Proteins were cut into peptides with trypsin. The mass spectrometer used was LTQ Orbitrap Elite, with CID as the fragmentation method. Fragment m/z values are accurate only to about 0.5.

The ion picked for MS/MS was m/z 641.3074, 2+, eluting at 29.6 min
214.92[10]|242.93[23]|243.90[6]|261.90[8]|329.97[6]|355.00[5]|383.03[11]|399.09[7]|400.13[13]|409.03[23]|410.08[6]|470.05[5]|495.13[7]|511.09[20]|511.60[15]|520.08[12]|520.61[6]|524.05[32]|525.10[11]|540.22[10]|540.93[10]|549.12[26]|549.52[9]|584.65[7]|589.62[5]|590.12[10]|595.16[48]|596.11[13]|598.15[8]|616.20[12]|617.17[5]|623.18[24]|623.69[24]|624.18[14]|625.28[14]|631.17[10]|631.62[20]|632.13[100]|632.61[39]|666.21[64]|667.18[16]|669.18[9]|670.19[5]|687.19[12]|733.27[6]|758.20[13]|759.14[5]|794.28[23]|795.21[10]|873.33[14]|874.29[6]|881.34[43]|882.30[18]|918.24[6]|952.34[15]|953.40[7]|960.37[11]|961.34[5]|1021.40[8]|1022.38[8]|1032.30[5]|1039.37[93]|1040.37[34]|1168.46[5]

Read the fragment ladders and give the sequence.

Precursor m/z 641.3074 at 2+ works out to 1280.600 Da neutral mass.

y ions, from the C-terminus, starting at water plus a proton (19.018):
y2 261.90: +242.88 = a gap that may be D + K/Q, or E + N, or G + W, or R + S (this step gives no order)
y3 409.03: +147.13 = F
y4 524.05: +115.02 = D
y5 595.16: +71.11 = A
y6 666.21: +71.05 = A
y7 794.28: +128.07 = K/Q
y8 881.34: +87.06 = S
y9 952.34: +71.00 = A
y10 1039.37: +87.03 = S
y11 1168.46: +129.09 = E
From the final y ion to the whole peptide (MH+): 113.15 = L/I

b ladder, read from the N-terminal end, beginning with a proton (1.007):
b2 242.93: +241.92 = a gap that may be E + L/I, or K/Q + N (this step gives no order)
b3 329.97: +87.04 = S
b 616.20: +286.23 = a gap, left open
b 687.19: +70.99 = A
b 758.20: +71.01 = A
b 873.33: +115.13 = D
The last b ion falls 390.27 short of MH+ minus water, which corresponds to a gap, left open

Result: LESAS(K/Q)AADF<242.88>, incomplete where a mass is shown. Any L could be I.

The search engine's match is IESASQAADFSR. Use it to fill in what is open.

SR weighs 243.133, for the gap of 242.88.
Total: 1280.600 Da calculated, 1280.600 Da from the precursor.

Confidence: secure
Assignments:
a2 214.92
b2 242.93
y2 261.90
b3 329.97
b4-H2O 383.03
y3 409.03
y3 iso1 410.08
b5-H2O 470.05
y10 2+ 520.08
y4 524.05
y4 iso1 525.10
y11 2+ 584.65
y5 595.16
y5 iso1 596.11
b6-H2O 598.15
b6 616.20
b6 iso1 617.17
precursor-H2O 2+ 632.13
y6 666.21
y6 iso1 667.18
b7-H2O 669.18
b7 687.19
b8 758.20
b8 iso1 759.14
y7 794.28
y7 iso1 795.21
b9 873.33
b9 iso1 874.29
y8 881.34
y8 iso1 882.30
y9 952.34
y9 iso1 953.40
y10-H2O 1021.40
y10-NH3 1022.38
y10 1039.37
y10 iso1 1040.37
y11 1168.46